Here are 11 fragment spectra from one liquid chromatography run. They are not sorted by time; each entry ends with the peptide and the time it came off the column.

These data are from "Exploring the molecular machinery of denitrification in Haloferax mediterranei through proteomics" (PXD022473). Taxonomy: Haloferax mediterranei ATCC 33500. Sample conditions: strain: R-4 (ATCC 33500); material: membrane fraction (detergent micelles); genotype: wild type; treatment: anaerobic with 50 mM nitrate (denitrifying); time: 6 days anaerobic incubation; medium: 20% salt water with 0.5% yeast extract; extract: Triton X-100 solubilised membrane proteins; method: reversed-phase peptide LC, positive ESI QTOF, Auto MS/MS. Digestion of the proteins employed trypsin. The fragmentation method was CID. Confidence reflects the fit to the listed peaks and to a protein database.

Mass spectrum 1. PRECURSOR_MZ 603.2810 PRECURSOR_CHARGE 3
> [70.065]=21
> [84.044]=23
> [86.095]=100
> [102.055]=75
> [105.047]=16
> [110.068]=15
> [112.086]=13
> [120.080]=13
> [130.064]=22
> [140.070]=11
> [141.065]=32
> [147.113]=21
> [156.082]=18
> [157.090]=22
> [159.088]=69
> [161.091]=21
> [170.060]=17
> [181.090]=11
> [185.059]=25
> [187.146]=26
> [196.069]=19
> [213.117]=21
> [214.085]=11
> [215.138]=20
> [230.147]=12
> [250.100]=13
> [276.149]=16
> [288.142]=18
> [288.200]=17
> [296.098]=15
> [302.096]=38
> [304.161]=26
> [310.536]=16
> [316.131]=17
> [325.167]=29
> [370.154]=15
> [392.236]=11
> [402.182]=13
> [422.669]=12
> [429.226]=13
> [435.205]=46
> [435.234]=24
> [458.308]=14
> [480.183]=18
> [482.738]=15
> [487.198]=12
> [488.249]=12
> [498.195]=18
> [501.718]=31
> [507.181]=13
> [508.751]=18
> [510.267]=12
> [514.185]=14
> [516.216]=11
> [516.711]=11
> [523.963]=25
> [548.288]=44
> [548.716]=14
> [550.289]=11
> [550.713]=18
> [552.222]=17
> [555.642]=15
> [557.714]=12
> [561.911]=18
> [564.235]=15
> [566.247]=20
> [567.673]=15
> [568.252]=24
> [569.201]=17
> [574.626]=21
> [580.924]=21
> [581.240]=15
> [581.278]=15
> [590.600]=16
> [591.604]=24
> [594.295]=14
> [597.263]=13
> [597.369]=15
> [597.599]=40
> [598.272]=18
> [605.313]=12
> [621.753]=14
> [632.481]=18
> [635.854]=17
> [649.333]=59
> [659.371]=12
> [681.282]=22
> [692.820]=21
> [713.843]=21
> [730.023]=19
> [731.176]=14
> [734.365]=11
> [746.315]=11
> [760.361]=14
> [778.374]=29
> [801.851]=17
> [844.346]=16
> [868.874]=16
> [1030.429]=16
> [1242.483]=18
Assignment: ADDLHEYWETLMER [90%]
Fragment ions:
imm. E-H2O: 84.044
imm. L/I: 86.095
imm. E: 102.055
imm. R-NH3: 112.086
b3: 302.096
y2: 304.161
y5²⁺: 325.167
b7²⁺: 422.669
y3: 435.205
y7²⁺: 482.738
y4: 548.288
p-H2O³⁺: 597.263
p-NH3³⁺: 597.599
b10-H2O²⁺: 621.753
y5: 649.333
b6: 681.282
y6-H2O: 760.361
y6: 778.374
b7: 844.346
y13²⁺: 868.874
b8: 1030.429
b10-H2O: 1242.483
Elution time: 85.0 minutes

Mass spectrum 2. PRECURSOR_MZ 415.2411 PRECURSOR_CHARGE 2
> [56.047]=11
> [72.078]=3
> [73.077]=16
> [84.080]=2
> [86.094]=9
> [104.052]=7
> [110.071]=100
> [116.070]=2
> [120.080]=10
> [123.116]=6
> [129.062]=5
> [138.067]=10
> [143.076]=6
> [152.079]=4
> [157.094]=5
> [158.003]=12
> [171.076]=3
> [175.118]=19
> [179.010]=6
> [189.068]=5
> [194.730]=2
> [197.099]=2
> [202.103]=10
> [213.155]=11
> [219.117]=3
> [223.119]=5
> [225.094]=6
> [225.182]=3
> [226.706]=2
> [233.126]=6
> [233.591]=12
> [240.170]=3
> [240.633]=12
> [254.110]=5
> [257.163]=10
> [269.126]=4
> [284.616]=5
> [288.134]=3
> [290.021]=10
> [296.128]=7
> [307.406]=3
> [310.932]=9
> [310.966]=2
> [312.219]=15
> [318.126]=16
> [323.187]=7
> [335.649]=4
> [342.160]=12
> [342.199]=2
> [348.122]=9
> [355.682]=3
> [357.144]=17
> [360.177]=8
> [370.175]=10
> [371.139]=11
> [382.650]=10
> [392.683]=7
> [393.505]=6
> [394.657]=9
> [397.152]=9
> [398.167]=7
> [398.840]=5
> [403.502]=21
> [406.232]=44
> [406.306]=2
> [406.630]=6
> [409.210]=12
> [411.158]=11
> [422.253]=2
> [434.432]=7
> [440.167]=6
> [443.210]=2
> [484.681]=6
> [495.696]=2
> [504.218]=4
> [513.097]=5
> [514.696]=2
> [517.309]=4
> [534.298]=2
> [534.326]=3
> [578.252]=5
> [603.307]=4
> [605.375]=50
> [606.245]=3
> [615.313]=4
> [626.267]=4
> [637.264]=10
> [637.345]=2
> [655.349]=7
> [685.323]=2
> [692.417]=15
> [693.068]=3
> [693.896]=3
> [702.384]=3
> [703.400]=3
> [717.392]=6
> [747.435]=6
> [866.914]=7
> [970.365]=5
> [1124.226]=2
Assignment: HSAFLVR [95%]
Fragment ions:
imm. L/I: 86.094
imm. H: 110.071
imm. F: 120.080
y1: 175.118
b2: 225.094
y2-NH3: 257.163
p-H2O²⁺: 406.232
b4: 443.210
y4-NH3: 517.309
y5: 605.375
b6-H2O: 637.345
b6: 655.349
y6: 692.417
Elution time: 30.1 minutes

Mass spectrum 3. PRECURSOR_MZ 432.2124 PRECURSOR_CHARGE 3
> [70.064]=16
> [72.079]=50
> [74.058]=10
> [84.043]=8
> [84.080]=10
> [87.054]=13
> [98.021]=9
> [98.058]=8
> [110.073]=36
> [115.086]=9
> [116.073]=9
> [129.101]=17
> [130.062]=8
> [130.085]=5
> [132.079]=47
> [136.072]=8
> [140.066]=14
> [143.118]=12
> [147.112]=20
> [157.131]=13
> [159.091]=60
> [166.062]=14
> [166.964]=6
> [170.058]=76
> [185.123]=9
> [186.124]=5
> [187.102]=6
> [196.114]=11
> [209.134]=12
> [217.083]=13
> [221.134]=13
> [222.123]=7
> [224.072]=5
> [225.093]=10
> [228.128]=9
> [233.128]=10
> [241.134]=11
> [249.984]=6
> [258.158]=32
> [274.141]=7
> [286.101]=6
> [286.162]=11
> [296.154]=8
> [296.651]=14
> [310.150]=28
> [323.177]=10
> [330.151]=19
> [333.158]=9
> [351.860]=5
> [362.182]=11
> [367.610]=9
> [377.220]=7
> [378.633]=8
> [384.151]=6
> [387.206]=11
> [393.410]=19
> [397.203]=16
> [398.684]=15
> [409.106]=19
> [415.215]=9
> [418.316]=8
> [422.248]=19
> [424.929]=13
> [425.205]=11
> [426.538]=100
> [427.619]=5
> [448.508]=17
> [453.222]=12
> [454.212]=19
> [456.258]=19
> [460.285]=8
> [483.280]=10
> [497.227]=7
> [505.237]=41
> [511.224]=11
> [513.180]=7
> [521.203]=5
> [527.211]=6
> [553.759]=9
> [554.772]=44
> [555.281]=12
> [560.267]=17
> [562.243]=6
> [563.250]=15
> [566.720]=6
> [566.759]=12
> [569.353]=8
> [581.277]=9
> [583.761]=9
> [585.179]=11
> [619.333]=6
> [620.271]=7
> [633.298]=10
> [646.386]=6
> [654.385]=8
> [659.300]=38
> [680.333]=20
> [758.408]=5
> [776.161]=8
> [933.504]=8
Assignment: WVNVHPDNGEK [99%]
Fragment ions:
imm. P: 70.064
imm. V: 72.079
imm. K-NH3: 84.080
imm. N: 87.054
imm. H: 110.073
y1-H2O: 129.101
y1-NH3: 130.085
y1: 147.112
imm. W: 159.091
a2: 258.158
b5-NH3²⁺: 310.150
y6²⁺: 330.151
internal PDNG: 384.151
y7²⁺: 398.684
p-NH3³⁺: 426.538
y9²⁺: 505.237
y10²⁺: 554.772
y5: 562.243
y6: 659.300
Elution time: 27.1 minutes

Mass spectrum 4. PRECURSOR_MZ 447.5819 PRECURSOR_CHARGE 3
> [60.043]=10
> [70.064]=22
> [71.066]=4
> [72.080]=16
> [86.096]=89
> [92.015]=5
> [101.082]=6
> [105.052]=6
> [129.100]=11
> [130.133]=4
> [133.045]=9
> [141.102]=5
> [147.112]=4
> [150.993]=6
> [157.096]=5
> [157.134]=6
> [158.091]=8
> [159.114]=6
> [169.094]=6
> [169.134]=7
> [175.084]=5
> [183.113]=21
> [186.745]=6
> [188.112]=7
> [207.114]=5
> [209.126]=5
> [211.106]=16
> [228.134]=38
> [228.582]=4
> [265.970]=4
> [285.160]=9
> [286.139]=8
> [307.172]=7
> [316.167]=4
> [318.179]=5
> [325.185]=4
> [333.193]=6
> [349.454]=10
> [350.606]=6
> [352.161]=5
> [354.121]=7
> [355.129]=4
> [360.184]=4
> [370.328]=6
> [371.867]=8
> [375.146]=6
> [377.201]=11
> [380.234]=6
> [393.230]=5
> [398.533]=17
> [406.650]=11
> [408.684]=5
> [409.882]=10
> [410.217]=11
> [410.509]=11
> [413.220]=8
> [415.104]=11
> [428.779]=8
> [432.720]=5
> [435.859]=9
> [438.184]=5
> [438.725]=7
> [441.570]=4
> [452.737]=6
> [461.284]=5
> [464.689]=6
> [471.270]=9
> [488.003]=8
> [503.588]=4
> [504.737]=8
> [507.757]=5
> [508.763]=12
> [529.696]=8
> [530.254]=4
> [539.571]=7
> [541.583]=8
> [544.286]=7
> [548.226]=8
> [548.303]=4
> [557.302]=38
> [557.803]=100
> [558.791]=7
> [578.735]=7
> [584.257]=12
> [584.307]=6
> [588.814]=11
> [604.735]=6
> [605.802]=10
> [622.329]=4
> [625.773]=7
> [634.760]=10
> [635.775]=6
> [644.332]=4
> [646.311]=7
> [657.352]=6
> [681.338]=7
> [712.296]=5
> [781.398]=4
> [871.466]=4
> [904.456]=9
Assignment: LNPIEKPSEWK [98%]
Fragment ions:
imm. S: 60.043
imm. P: 70.064
imm. P M+1: 71.066
imm. L/I: 86.096
y1-H2O: 129.100
y1: 147.112
b2-NH3: 211.106
b2: 228.134
b3-H2O: 307.172
y2-NH3: 316.167
b3: 325.185
y2: 333.193
y9³⁺: 371.867
y10³⁺: 409.882
y10³⁺ M+1: 410.217
p-H2O³⁺: 441.570
y9-H2O²⁺: 548.303
y9²⁺: 557.302
b10-H2O²⁺: 588.814
y10-NH3²⁺: 605.802
y5: 646.311
Elution time: 45.5 minutes

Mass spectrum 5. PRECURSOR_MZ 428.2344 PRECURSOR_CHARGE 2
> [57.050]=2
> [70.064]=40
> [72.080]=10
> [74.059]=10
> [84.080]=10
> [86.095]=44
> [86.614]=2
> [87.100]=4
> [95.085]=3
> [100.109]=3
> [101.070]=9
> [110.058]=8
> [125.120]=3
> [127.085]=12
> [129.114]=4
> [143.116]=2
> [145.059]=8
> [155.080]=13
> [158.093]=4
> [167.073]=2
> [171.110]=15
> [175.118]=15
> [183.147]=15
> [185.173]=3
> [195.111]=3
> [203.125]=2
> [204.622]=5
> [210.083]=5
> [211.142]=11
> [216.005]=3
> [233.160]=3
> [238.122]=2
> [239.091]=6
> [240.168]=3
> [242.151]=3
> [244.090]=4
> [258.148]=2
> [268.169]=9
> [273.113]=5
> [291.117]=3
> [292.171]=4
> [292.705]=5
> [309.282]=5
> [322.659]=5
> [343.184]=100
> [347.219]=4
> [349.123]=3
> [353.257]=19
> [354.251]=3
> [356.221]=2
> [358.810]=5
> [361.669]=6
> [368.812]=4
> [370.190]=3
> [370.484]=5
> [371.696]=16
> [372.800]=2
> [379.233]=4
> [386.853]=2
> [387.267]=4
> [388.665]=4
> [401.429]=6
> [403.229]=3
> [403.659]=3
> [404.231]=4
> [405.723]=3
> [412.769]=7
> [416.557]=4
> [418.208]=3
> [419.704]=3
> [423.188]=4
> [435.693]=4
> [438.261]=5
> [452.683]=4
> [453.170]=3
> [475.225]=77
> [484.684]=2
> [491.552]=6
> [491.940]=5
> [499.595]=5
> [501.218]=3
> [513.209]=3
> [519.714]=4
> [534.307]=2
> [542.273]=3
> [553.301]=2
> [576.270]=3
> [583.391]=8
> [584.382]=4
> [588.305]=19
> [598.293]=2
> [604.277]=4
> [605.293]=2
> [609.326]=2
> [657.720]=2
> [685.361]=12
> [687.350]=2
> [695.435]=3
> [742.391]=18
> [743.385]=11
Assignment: IGPIGGADR [90%]
Fragment ions:
imm. P: 70.064
imm. L/I: 86.095
imm. L/I M+1: 87.100
internal GP-CO: 127.085
imm. R: 129.114
a2: 143.116
internal GP: 155.080
y1-NH3: 158.093
b2: 171.110
y1: 175.118
internal PI-CO: 183.147
internal PI: 211.142
a3: 240.168
b3: 268.169
y7²⁺: 343.184
y8²⁺: 371.696
y4: 418.208
y5: 475.225
y6: 588.305
y7: 685.361
y8: 742.391
Elution time: 28.4 minutes

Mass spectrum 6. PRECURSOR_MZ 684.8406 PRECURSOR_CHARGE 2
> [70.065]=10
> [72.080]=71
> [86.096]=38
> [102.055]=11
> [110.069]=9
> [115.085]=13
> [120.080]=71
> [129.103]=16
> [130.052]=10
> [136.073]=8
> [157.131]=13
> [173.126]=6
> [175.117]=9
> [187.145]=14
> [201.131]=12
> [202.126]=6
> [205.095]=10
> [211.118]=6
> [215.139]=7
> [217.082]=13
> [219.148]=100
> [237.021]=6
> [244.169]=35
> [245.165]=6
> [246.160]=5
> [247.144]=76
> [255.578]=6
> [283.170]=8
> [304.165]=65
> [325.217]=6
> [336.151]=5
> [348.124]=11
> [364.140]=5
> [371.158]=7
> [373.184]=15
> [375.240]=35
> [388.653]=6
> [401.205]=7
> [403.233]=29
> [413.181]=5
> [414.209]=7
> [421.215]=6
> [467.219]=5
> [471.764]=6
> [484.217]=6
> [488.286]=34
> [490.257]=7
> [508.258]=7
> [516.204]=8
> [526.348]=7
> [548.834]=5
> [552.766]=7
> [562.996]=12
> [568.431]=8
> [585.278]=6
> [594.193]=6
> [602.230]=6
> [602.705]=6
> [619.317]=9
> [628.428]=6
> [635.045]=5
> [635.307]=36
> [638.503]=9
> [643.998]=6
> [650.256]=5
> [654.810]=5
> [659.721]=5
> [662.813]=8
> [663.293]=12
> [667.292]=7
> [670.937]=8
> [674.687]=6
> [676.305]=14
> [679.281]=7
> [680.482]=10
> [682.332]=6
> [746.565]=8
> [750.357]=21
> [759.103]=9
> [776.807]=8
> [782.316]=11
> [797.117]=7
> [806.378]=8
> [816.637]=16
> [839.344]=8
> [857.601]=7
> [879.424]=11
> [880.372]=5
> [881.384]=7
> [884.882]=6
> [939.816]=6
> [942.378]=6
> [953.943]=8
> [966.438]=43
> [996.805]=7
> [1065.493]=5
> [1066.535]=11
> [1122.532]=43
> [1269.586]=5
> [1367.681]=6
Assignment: VFGVSEMMPFPK [99%]
Fragment ions:
imm. P: 70.065
imm. V: 72.080
imm. E: 102.055
imm. F: 120.080
y1-H2O: 129.103
internal FG: 205.095
internal SE: 217.082
a2: 219.148
y2: 244.169
b2: 247.144
b3: 304.165
internal SEM: 348.124
a4: 375.240
b4: 403.233
y4: 488.286
b5: 490.257
y10-H2O²⁺: 552.766
b6: 619.317
y11²⁺: 635.307
b7: 750.357
y7: 879.424
b8: 881.384
y8: 966.438
y9: 1065.493
y10: 1122.532
y11: 1269.586
Elution time: 87.5 minutes

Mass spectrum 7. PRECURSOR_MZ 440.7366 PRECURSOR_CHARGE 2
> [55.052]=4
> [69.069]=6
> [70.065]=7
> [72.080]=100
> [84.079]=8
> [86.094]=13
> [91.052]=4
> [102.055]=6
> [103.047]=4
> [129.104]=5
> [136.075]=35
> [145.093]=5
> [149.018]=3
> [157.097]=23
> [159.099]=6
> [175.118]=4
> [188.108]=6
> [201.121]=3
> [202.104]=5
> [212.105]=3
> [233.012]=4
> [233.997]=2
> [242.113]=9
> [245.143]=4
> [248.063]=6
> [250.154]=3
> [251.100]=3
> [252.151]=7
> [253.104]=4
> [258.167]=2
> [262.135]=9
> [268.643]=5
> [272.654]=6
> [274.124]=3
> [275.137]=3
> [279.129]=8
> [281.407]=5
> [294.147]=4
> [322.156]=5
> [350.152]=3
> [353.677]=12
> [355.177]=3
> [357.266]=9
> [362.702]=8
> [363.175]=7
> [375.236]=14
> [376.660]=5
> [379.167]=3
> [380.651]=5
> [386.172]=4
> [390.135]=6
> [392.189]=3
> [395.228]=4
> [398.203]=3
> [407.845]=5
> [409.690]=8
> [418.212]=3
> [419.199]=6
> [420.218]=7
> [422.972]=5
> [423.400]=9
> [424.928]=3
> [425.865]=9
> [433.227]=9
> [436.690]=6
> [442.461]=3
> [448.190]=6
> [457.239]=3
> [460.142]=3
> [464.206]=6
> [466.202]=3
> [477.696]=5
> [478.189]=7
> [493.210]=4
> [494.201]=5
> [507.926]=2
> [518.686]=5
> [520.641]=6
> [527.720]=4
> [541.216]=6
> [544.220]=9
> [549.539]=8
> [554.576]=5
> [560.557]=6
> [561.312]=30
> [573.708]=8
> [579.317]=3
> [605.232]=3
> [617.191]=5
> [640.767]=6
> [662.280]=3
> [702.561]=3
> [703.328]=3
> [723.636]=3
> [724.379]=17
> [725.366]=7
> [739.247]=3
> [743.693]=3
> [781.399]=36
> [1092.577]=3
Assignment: VGYWSLR [99%]
Fragment ions:
imm. V: 72.080
imm. L/I: 86.094
a2: 129.104
imm. Y: 136.075
b2: 157.097
y1: 175.118
y3: 375.236
internal GYWS: 494.201
y4: 561.312
y5: 724.379
y6: 781.399
Elution time: 55.5 minutes

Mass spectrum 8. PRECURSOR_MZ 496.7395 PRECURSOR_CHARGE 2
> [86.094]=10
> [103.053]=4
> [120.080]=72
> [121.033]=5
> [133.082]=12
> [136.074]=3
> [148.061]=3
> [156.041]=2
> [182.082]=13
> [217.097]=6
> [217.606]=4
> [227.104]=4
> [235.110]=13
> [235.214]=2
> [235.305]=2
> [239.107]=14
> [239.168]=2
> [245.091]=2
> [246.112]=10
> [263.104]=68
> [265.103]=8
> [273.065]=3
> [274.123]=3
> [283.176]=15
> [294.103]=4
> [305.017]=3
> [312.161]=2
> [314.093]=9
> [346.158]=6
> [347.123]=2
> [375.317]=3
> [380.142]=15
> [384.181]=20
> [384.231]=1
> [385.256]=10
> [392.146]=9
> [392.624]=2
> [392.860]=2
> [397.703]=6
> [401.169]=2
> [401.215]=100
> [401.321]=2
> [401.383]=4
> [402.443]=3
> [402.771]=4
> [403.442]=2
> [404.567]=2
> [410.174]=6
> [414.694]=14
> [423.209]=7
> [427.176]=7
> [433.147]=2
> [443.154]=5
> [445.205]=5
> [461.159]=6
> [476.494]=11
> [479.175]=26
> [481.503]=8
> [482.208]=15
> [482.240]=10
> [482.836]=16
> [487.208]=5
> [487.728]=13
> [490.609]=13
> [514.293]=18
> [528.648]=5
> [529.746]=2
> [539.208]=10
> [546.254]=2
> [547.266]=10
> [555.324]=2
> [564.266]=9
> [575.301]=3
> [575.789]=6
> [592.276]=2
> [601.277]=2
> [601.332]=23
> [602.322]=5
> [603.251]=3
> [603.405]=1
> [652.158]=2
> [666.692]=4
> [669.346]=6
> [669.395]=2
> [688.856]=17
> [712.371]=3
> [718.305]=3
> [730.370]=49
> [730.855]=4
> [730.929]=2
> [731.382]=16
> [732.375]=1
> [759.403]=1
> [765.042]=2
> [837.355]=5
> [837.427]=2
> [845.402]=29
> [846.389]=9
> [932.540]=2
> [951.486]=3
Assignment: FDESLPER [99%]
Fragment ions:
imm. F: 120.080
internal PE: 227.104
a2: 235.110
b2-H2O: 245.091
b2: 263.104
b3: 392.146
y3: 401.215
y7-NH3²⁺: 414.694
y7²⁺: 423.209
b4: 479.175
p-H2O²⁺: 487.728
y4: 514.293
y5: 601.332
y6-H2O: 712.371
y6: 730.370
y7: 845.402
Elution time: 36.4 minutes

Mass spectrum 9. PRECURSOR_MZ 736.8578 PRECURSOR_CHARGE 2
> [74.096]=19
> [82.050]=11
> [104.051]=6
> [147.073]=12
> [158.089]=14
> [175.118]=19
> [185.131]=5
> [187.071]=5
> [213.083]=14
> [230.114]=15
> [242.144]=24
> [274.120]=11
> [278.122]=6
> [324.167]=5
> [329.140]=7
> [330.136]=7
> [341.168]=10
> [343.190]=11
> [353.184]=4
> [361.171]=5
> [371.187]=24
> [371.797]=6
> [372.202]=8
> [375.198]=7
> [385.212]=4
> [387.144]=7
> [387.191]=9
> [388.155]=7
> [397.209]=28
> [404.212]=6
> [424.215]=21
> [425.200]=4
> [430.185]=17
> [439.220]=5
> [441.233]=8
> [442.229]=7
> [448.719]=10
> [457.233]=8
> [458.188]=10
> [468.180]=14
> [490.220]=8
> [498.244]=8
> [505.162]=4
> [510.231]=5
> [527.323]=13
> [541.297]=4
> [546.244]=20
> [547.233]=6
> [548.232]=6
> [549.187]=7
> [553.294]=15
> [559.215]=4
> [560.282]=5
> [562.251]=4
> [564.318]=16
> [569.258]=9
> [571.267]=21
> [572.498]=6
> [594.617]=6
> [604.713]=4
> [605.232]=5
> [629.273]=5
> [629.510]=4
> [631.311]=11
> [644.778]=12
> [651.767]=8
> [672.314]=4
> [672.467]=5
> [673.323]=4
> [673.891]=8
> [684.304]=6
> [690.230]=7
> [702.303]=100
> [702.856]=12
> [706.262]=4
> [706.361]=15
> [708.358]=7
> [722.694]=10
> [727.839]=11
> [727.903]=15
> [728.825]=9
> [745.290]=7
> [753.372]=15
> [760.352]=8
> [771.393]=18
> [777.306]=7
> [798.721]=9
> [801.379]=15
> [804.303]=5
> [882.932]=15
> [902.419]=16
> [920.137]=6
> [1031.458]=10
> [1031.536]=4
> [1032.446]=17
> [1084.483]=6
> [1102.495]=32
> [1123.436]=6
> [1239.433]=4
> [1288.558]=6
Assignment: LAGEAETVPDDAER [90%]
Fragment ions:
y1-NH3: 158.089
y1: 175.118
b2: 185.131
b3: 242.144
b4-H2O: 353.184
b4: 371.187
y3: 375.198
b5-H2O: 424.215
b5: 442.229
y4: 490.220
b6: 571.267
y12²⁺: 644.778
b7: 672.314
y6-H2O: 684.304
y6: 702.303
p-H2O²⁺: 727.839
b8-H2O: 753.372
b8: 771.393
y7: 801.379
y8: 902.419
y9: 1031.458
y10-H2O: 1084.483
y10: 1102.495
y12: 1288.558
Elution time: 31.9 minutes

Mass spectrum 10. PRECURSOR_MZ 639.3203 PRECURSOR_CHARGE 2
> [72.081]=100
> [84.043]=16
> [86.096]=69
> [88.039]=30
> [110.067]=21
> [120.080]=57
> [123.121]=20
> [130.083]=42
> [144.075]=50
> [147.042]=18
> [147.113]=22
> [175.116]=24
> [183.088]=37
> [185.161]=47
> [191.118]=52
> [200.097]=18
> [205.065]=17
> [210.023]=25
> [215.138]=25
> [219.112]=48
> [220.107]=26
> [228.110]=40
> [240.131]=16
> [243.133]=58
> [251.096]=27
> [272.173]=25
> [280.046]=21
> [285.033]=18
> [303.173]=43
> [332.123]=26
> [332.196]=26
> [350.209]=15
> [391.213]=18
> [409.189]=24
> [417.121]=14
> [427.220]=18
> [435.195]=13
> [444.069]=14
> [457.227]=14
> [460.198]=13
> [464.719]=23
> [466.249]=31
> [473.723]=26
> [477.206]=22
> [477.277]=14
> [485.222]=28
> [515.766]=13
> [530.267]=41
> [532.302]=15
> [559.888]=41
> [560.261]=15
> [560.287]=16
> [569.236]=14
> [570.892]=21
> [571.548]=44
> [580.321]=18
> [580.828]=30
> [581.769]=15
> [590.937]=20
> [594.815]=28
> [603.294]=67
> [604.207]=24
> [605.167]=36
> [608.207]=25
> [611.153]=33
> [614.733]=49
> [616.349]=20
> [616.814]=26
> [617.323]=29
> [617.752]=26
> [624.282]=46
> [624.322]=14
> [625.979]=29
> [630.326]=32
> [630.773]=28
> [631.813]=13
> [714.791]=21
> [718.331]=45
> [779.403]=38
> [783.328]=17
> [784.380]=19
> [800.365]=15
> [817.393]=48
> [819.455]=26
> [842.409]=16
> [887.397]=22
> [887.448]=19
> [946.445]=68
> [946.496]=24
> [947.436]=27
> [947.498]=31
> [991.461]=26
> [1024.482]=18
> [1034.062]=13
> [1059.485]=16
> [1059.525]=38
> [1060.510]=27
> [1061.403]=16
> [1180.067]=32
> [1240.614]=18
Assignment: AFLEVDHYQR [99%]
Fragment ions:
imm. V: 72.081
imm. E-H2O: 84.043
imm. L/I: 86.096
imm. D: 88.039
imm. F: 120.080
y1: 175.116
a2: 191.118
b2: 219.112
y2: 303.173
b3: 332.196
internal LEVD: 457.227
y7-H2O²⁺: 464.719
y3: 466.249
y7²⁺: 473.723
y8²⁺: 530.267
y4: 603.294
y5: 718.331
y6-NH3: 800.365
y6: 817.393
y7: 946.445
y8: 1059.525
Elution time: 44.6 minutes

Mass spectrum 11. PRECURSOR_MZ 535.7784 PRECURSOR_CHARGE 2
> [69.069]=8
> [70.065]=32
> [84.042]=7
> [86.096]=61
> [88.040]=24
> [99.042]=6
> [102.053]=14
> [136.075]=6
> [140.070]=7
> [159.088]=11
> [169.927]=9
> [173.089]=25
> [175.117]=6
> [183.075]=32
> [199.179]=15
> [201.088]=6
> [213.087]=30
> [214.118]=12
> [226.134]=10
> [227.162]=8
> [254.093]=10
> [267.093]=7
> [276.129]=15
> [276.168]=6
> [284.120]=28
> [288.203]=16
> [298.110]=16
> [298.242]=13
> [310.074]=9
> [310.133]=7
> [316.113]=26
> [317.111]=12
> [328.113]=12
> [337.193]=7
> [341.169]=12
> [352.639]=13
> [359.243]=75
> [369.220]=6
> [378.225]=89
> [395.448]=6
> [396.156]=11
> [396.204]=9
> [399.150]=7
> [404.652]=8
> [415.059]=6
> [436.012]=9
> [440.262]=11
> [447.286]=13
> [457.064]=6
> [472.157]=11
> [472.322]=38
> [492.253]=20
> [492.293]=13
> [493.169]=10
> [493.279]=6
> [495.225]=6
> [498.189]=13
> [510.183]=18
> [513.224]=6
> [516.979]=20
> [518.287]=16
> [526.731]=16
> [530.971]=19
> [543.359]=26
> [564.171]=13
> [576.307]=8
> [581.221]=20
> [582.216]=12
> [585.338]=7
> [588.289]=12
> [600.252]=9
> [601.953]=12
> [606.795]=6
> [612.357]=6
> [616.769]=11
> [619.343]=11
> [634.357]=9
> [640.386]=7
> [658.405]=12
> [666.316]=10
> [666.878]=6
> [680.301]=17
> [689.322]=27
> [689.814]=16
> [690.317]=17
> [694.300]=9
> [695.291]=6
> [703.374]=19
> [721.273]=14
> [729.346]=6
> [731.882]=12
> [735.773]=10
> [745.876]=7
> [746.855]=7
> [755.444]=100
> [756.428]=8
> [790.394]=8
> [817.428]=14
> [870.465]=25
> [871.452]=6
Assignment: EADPDAIALR [99%]
Fragment ions:
imm. P: 70.065
imm. L/I: 86.096
imm. D: 88.040
a1: 102.053
a2: 173.089
y1: 175.117
b2-H2O: 183.075
b2: 201.088
internal DP: 213.087
y2: 288.203
b3: 316.113
internal DPD: 328.113
y3: 359.243
y7-H2O²⁺: 369.220
y7²⁺: 378.225
internal ADPD: 399.150
y4: 472.322
b5-H2O: 510.183
y5: 543.359
b6-H2O: 581.221
y6-H2O: 640.386
b7-H2O: 694.300
y7: 755.444
y8: 870.465
Elution time: 41.3 minutes